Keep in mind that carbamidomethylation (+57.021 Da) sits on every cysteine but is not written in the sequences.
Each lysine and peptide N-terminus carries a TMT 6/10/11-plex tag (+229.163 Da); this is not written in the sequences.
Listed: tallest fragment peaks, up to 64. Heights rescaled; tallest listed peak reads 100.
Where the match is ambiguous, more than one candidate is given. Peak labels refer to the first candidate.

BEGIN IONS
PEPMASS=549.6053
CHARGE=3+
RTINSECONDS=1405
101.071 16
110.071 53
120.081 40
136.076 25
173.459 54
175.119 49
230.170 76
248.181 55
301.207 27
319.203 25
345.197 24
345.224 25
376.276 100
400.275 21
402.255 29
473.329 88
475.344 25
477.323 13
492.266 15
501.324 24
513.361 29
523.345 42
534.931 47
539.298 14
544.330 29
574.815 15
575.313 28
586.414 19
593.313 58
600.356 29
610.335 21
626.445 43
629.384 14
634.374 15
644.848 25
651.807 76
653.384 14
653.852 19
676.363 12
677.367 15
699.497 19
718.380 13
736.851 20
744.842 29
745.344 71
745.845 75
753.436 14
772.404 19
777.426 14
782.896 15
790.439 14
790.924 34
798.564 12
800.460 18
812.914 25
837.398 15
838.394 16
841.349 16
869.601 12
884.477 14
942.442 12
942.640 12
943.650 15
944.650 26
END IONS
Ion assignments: no assignments
Candidate sequences: unassigned

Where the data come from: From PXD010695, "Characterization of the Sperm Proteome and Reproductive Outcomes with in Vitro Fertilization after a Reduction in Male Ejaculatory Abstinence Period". Source species: Homo sapiens. Sperm proteins digested with trypsin; label-free LC-MS/MS proteomics and analysis of lysine modifications (trimethyl, butyryl, propionyl, malonyl). Conditions of this sample: material: sperm from semen; clinical group: normal. The proteins had been digested by trypsin. Acquired on Orbitrap Fusion with HCD.